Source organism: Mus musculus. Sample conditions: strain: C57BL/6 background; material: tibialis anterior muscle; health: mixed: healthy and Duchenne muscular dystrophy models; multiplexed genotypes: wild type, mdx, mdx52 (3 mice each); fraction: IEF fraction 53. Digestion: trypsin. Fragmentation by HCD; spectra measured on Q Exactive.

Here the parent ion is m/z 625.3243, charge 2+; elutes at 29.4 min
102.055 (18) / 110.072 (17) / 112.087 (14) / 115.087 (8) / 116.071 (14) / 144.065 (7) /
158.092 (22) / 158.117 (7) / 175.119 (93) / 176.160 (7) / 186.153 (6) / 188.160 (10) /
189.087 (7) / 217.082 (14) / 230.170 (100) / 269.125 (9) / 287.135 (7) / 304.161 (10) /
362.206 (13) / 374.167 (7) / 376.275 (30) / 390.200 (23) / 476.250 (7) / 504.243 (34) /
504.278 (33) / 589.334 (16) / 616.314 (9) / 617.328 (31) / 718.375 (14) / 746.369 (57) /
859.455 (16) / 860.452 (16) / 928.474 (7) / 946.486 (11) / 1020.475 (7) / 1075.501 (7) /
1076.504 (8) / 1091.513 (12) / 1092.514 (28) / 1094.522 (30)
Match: (tmt)-C(cam)NLELSER
Confidence: very high, 99%
PTMs: a TMT 6/10/11-plex tag on the N-terminus and carbamidomethylation on C1; Formula: C48[13C]4H89N14[15N]O18S; Theoretical neutral mass: 1248.6335 Da; Explained intensity: 74%; Cleavages seen: 7 of 7; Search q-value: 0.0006; Protein: Myomegalin (Pde4dip, Q80YT7); Location: 136-143; Taxon: Mus musculus; Stretches of unproven order: none
What each peak is: 175.119 (y(1)) | 304.161 (y(2)) | 504.278 (y(4)) | 860.452 (y(7)) | 390.200 (b(1)) | 504.243 (b(2)) | 617.328 (b(3)) | 746.369 (b(4)) | 859.455 (b(5)) | 946.486 (b(6)) | 158.092 (y(1)-NH3) | 287.135 (y(2)-NH3) | 374.167 (y(3)-NH3) | 928.474 (b(6)-H2O) | 362.206 (a(1)) | 476.250 (a(2)) | 589.334 (a(3)) | 718.375 (a(4)) | 616.314 (prec-H2O²⁺) | 189.087 (int. SE-CO) | 217.082 (int. SE) | 102.055 (imm. E) | 112.087 (imm. R-NH3) | 230.170 (tag ion)